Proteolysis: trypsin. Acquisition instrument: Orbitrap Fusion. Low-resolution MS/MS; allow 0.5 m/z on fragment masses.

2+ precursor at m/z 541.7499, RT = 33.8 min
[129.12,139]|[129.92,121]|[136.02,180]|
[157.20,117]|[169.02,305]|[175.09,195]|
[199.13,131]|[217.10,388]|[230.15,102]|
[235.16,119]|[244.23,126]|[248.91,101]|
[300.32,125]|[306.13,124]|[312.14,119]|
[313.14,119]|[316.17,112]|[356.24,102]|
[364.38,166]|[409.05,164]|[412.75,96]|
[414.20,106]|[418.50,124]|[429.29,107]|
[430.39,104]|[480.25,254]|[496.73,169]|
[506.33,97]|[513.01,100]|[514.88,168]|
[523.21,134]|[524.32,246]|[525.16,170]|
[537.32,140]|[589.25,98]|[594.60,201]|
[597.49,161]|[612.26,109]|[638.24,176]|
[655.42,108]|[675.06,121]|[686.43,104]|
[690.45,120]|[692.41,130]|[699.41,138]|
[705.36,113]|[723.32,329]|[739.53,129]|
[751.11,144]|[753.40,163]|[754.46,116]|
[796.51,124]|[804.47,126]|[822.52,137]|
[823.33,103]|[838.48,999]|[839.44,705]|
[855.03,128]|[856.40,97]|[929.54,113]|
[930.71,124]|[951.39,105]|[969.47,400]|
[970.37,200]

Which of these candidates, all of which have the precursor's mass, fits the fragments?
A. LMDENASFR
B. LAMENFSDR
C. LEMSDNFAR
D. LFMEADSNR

Answer A: LMDENASFR. Looking at matched b and y ions, we get 7 for A, 5 for B, 4 for C and 3 for D.

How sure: very high
Ions assigned:
| m/z | ion |
|---|---|
| 157.20 | y1-H2O |
| 175.09 | y1 |
| 217.10 | a2 |
| 409.05 | y3 |
| 480.25 | y4 |
| 705.36 | y6-H2O |
| 723.32 | y6 |
| 838.48 | y7 |
| 969.47 | y8 |
| 970.37 | y8 M+1 |